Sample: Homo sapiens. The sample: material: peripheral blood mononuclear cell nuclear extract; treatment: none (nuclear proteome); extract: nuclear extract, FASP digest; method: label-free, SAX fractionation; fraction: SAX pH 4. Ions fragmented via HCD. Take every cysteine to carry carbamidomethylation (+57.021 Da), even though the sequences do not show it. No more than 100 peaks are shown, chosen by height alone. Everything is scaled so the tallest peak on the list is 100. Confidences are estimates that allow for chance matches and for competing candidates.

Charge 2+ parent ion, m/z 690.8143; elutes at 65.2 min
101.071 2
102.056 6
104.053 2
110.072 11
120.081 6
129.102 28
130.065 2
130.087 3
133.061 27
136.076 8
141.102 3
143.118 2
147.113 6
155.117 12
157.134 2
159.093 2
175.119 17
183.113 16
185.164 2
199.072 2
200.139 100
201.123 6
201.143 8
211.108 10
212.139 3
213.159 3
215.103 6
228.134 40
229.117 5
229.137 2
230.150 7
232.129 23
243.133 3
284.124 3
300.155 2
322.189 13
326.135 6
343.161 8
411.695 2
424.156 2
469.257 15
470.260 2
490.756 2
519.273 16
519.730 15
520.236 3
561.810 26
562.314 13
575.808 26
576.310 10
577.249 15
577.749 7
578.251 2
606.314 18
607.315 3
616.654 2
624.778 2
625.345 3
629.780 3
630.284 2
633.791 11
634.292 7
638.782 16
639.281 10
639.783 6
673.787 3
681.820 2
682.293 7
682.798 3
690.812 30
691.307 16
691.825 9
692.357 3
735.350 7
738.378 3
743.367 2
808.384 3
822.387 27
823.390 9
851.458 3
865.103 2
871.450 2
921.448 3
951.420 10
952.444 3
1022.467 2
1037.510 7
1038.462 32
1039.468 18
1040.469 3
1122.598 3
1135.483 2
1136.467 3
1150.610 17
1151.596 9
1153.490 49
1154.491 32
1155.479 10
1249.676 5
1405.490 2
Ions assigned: 200.139 = a2, 1153.490 = y9, 228.134 = b2, 1038.462 = y8, 1154.491 = y9 13C, 690.812 = p²⁺, 822.387 = y6, 1039.468 = y8 13C, 606.314 = y4, 175.119 = y1, 691.307 = p²⁺ 13C, 469.257 = y3, 577.249 = y9²⁺, 519.730 = y8²⁺, 322.189 = y2, 633.791 = y10²⁺, 110.072 = imm. H, 211.108 = b2-NH3, 823.390 = y6 13C, 201.143 = a2 13C, 343.161 = b3, 634.292 = y10²⁺ 13C, 577.749 = y9²⁺ 13C, 735.350 = y5, 682.293 = p-NH3²⁺, 201.123 = LD-CO internal, 120.081 = imm. F, 326.135 = b3-NH3, 102.056 = imm. E, 229.117 = LD internal, 1136.467 = y9-NH3, 1040.469 = y8 13C2, 607.315 = y4 13C, 520.236 = y8²⁺ 13C, 682.798 = p-NH3²⁺ 13C, 229.137 = b2 13C, 470.260 = y3 13C, 578.251 = y9²⁺ 13C2, 411.695 = y6²⁺, 1135.483 = y9-H2O
Likeliest peptide: NLDSESEHFFR, probability 0.99
Formula: C60H85N17O21 | Theoretical neutral mass: 1379.6106 Da | Explained intensity: 58% | From protein: Serine-protein kinase ATM (ATM, Q13315) | Organism: Homo sapiens